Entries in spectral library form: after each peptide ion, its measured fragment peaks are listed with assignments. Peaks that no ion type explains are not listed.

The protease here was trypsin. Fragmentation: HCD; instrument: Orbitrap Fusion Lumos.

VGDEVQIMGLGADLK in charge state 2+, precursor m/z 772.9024
104.053	139	imm(M)
129.103	999	a2
130.087	241	y1-NH3
147.113	365	y1
228.135	132	int(GLG)
242.151	104	int(LGA)
260.198	202	y2
272.125	225	b3
302.099	138	int(GDE)
373.173	115	a4
401.169	294	b4
503.285	164	y5
673.387	255	y7
804.428	394	y8
917.518	193	y9
1028.550	156	y10-NH3
1045.573	252	y10
Confidence: 99%

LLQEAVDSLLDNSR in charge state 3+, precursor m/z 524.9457
101.071	23	imm(Q)
173.129	73	int(SL-CO)
175.119	51	y1
185.056	26	int(DS-H2O)
199.181	185	a2
201.124	52	int(SL)
203.067	22	int(DS)
215.103	30	int(VD)
227.176	81	b2
229.119	32	int(LD)
242.151	31	int(LQ)
258.109	54	int(QE)
262.152	32	y2
302.657	83	y5++
329.147	64	int(QEA)
355.235	58	b3
359.169	26	y3-NH3
371.194	24	int(LQE)
376.195	281	y3
428.216	17	int(QEAV)
442.231	36	int(LQEA)
473.212	18	y4-H2O
474.196	33	y4-NH3
484.278	57	b4
491.223	867	y4
527.321	27	a5
537.304	18	b5-H2O
555.315	146	b5
586.295	19	y5-H2O
587.282	31	y5-NH3
604.307	999	y5
654.384	100	b6
664.827	35	y12-H2O++
717.391	104	y6
769.410	66	b7
804.422	96	y7
838.432	94	b8-H2O
856.442	112	b8
901.439	21	y8-H2O
919.449	103	y8
951.515	31	b9-H2O
Confidence: 99%

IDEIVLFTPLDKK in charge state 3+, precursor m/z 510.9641
120.081	725	imm(F)
129.103	157	y1-H2O
130.087	51	y1-NH3
147.113	106	y1
185.165	199	int(IV-CO)
201.124	645	a2
213.160	150	int(IV)
215.140	214	int(EI-CO)
217.083	110	int(DE-CO)
221.129	62	int(FT-CO)
229.119	487	b2
233.166	64	int(LF-CO)
243.135	161	int(EI)
244.130	61	int(DK)
245.078	491	int(DE)
249.124	60	int(FT)
261.161	48	int(LF)
275.209	316	y2
300.691	256	y5++
324.193	70	int(EIV-H2O)
326.172	167	int(PLD)
330.167	67	a3
342.204	152	int(EIV)
351.215	77	y6++
358.162	766	b3
390.236	112	y3
427.221	61	int(TPLD)
443.253	56	a4
454.268	161	int(PLDK)
457.231	412	int(DEIV)
471.247	158	b4
472.282	66	y8-H2O++
481.292	76	y8++
503.321	72	y4
530.826	132	y9++
542.321	63	a5
570.316	354	b5
582.363	54	y5-H2O
587.368	68	y10++
587.869	68	y10++ iso1
600.374	999	y5
651.889	95	y11++
683.402	161	b6
700.396	57	y12-H2O++
701.421	458	y6
709.403	271	y12++
830.477	103	b7
848.490	604	y7
943.564	61	y8-H2O
961.574	479	y8
1060.643	253	y9
Confidence: 99%

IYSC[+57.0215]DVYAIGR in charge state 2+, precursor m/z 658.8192
136.076	999	imm(Y)
175.120	573	y1
232.141	177	y2
242.151	105	int(AIG)
249.161	633	a2
277.156	169	b2
416.264	114	y4
579.327	263	y5
678.396	185	y6
793.424	180	y7
953.451	147	y8
1040.486	668	y9
Confidence: 99%

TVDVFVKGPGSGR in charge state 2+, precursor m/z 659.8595
120.081	679	imm(F)
173.129	866	a2
175.120	323	y1
201.124	417	b2
316.151	656	b3
415.220	236	b4
473.247	203	y5
502.289	180	y10++
530.270	999	y6
559.803	244	y11++
757.433	465	y8
904.503	523	y9
1118.595	227	y11
Confidence: 99%